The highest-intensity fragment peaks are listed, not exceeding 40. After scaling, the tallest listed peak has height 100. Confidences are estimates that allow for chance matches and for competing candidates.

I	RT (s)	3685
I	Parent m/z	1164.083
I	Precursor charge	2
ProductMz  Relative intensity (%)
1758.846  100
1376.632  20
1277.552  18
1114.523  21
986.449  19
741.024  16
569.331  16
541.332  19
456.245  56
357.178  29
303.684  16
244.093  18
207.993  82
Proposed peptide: IVGGEIPADVVYQDETTFAFR [strong]
PTMs: none; Molecular formula: C106H159N25O34; Explained intensity: 69%; Cleavages seen: 5 of 20; Residues the ladder does not order: I1-E5, P7-V10, V11-Y12, D14-R21
Ions assigned: 244.093 is internal-QD | 357.178 is internal-GGEI | 456.245 is b5 | 541.332 is a6 | 569.331 is b6 | 986.449 is y8 | 1114.523 is y9 | 1376.632 is y11 | 1758.846 is y15

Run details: Taxonomy: Amycolatopsis mediterranei S699. Sample conditions: material: cells. Cleavage enzyme: trypsin. The mass spectrometer was Q Exactive.